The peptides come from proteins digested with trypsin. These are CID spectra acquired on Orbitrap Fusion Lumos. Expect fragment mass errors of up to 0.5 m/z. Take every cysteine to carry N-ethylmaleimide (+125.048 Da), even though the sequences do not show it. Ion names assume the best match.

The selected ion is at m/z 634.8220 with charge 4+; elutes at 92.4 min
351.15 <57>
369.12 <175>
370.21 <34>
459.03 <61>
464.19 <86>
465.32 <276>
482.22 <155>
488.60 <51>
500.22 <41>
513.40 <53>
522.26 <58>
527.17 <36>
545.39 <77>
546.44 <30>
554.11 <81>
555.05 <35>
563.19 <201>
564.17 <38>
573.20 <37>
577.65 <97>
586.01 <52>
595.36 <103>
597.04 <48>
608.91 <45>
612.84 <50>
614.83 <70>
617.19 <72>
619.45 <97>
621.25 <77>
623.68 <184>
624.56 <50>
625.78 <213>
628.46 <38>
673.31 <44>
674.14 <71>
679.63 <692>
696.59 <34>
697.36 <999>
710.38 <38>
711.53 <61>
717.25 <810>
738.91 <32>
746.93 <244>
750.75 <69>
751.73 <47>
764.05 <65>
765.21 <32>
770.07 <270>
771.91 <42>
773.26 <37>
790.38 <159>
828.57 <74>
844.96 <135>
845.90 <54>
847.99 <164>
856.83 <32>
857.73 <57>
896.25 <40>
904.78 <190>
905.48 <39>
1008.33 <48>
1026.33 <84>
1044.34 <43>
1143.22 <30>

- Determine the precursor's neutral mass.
  With 1.00728 as the proton mass, (m/z − 1.00728) × 4 = 2535.259 Da.

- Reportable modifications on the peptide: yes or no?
  None.

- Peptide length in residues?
  Residue count: 23.

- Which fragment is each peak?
  697.36: y12++ | 717.25: y19+++ | 679.63: y18+++ | 465.32: y12+++ | 770.07: y21+++ | 746.93: y13++ | 563.19: b11-H2O++ | 904.78: y16++ | 623.68: y11++ | 369.12: b4-H2O | 847.99: y15++ | 790.38: y14++ | 482.22: b5-H2O | 595.36: y10++ | 1026.33: b10-H2O | 1044.34: b10 | 500.22: b5 | 710.38: b7-H2O | 370.21: b4-H2O 13C

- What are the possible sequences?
  EVGTIDLNDSVFGVEVNDHLVHK (99%)

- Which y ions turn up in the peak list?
  y10, y11, y12, y13, y14, y15, y16, y18, y19 and y21.